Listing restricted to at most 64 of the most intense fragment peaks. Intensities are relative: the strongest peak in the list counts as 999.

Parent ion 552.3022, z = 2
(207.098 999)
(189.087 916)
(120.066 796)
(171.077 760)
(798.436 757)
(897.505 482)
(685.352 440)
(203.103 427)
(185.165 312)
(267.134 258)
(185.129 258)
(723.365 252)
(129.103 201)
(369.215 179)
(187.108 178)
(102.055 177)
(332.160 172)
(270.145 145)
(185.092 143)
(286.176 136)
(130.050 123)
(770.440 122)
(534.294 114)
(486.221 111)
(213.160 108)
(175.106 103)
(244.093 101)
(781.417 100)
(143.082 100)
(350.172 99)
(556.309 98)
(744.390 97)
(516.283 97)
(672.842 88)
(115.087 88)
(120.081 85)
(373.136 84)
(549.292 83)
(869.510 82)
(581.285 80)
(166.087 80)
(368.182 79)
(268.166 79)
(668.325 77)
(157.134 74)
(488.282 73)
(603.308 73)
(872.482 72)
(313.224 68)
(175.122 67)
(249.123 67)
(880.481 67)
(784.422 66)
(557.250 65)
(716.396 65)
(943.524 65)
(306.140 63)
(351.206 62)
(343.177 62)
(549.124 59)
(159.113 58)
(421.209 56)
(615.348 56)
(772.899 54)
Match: KALNEEIVST (prob. 0.99)
Molecular formula: C47H82N12O18
Monoisotopic mass: 1102.5870 Da
Mass error: +2.6 ppm
Explained intensity: 57%
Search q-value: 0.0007
Peak annotations: y2 207.098, y2-18 189.087, y1 120.066, b7 798.436, b8 897.505, b6 685.352, IV-28 internal 185.165, AL internal 185.129, VS internal 187.108, y1-18 102.055, b5-17^2+ 270.145, a7 770.440, LNEE internal 486.221, IV internal 213.160, NE internal 244.093, b5 556.309, NEE internal 373.136, a8 869.510, b6-17 668.325, AL-28 internal 157.134, b3 313.224, b8-17 880.481, b6^2+ 343.177, VS-28 internal 159.113

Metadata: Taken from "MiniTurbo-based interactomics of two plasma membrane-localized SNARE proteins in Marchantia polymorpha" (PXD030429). Sample from Marchantia polymorpha. The proteins underwent trypsin digestion. The fragmentation method was HCD, and the measurements were made on Q Exactive.